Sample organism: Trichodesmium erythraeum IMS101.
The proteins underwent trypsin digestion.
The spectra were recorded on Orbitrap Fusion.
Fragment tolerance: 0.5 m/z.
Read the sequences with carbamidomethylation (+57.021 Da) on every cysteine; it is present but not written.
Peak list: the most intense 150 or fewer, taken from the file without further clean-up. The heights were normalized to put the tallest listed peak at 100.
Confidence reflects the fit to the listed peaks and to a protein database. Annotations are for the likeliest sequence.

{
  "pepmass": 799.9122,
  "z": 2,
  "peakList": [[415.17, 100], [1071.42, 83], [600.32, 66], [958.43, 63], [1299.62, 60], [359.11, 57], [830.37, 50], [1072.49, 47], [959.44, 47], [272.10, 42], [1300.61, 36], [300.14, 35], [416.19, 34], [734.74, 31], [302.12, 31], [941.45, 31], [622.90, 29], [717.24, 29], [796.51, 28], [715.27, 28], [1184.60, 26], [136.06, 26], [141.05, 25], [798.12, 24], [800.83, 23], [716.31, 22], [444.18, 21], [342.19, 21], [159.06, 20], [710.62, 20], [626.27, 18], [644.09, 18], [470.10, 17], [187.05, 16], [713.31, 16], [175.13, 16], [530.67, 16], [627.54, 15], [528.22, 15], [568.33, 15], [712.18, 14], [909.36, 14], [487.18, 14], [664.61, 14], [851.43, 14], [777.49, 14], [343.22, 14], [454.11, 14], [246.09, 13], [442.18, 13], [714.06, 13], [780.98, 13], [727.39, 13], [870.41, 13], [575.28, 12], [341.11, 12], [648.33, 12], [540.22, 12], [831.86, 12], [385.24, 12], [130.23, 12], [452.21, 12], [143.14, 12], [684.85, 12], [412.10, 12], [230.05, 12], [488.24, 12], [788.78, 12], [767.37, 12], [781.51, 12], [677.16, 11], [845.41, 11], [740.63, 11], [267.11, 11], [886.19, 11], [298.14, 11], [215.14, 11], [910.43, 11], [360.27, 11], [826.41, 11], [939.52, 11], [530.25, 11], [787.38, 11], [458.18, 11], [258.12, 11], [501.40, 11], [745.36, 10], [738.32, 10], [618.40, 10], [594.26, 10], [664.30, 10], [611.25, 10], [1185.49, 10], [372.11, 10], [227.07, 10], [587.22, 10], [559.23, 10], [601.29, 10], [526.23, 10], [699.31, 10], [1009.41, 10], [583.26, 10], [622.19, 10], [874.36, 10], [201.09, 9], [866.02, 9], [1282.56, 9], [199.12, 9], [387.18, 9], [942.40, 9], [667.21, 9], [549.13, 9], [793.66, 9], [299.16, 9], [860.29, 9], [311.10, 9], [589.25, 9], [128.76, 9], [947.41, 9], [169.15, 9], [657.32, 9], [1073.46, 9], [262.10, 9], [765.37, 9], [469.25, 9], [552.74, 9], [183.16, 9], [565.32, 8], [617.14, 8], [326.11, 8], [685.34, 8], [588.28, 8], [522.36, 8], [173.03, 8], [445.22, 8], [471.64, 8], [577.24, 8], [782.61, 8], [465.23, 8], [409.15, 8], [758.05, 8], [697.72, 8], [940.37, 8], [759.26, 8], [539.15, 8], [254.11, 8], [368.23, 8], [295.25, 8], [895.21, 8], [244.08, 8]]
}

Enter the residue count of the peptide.
It contains 13 residues.

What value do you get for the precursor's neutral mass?
1597.810 Da. Working: subtract the proton mass 1.00728 from the m/z, then multiply by 2.

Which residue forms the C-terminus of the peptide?
Residue: arginine (R).

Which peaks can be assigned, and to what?
175.13: y1 +R; 262.10: y2 +S; 359.11: y3 +P; 487.18: y4 +Q; 600.32: y5 +L; 715.27: y6 +D; 830.37: y7 +D; 958.43: y8 +Q; 1071.42: y9 +I; 1184.60: y10 +L; 1299.62: y11 +D; 300.14: b2 +LW; 415.17: b3 +D; 528.22: b4 +L; 244.08: y2-18; 342.19: y3-17; 469.25: y4-18; 583.26: y5-17; 941.45: y8-17; 1282.56: y11-17; 272.10: a2; 387.18: a3; 159.06: W immonium; 360.27: y3 iso1; 416.19: b3 iso1; 601.29: y5 iso1; 942.40: y8-17 iso1; 959.44: y8 iso1; 1072.49: y9 iso1; 1185.49: y10 iso1; 1300.61: y11 iso1

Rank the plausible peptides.
LWDLIQDDLQPSR (99%)

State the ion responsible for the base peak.
The m/z 415.17 peak is b3, meaning the first 3 residues (LWD), charge 1+.

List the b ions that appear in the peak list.
b2, b3 and b4.

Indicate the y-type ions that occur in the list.
y1, y2, y3, y4, y5, y6, y7, y8, y9, y10 and y11.

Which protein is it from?
ABC-1 (Tery_2512, Q111V6), residues 523 to 535.